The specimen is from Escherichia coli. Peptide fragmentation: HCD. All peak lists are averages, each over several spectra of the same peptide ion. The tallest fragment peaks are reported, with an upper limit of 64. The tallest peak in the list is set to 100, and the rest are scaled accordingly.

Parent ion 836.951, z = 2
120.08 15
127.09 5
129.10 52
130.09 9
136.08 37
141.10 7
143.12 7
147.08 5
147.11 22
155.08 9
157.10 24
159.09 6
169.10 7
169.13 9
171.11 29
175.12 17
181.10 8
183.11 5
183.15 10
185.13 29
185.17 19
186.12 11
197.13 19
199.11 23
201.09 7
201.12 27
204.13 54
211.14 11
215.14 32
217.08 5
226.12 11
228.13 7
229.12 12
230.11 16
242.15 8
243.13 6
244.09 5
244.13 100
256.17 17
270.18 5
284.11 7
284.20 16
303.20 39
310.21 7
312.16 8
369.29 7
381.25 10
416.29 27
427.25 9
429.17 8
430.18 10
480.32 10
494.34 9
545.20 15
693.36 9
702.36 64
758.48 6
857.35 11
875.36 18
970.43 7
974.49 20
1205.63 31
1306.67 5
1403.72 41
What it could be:
  GVLPTCQDTGTAIIVGK: 0.99
Calculated mass: 1671.8866 Da
Matched intensity: 41%
Bond coverage: 9 of 16
Order not fixed by the main ion series: G1-V2, C6-T9, G10-I13
Matched peaks:
a2	129.10
y1-NH3	130.09
y1	147.11
b2	157.10
y2-H2O	186.12
y2	204.13
internal GTA	230.11
b3	270.18
y3	303.20
internal VLP	310.21
y4	416.29
internal PTCQ	430.18
internal PTCQD	545.20
y14-H2O^2+	693.36
y14^2+	702.36
y8	758.48
y12	1205.63
y13	1306.67
y14	1403.72